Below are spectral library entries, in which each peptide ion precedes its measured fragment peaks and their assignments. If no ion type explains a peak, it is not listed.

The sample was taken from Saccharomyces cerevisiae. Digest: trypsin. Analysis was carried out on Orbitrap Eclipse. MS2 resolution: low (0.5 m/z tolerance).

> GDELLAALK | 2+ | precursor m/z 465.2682
147.13: 8 y1+, 154.99: 1 b2-H2O+, 173.01: 13 b2+, 242.18: 1 y2-H2O+,
260.16: 11 y2+, 302.08: 18 b3+, 331.17: 23 y3+, 379.15: 24 y7++,
397.12: 24 b4-H2O+, 402.23: 52 y4+, 415.22: 32 b4+, 456.19: 100 precursor-H2O++,
515.35: 79 y5+, 516.33: 22 y5+ isotope, 528.23: 36 b5+, 529.24: 8 b5+ isotope,
599.25: 22 b6+, 600.25: 6 b6+ isotope, 628.44: 43 y6+, 629.35: 14 y6+ isotope,
652.22: 11 b7-H2O+, 653.16: 4 b7-H2O+ isotope, 670.27: 17 b7+, 671.34: 4 b7+ isotope,
757.46: 39 y7+, 758.41: 17 y7+ isotope, 765.51: 5 b8-H2O+, 783.35: 33 b8+
Reliability: near certain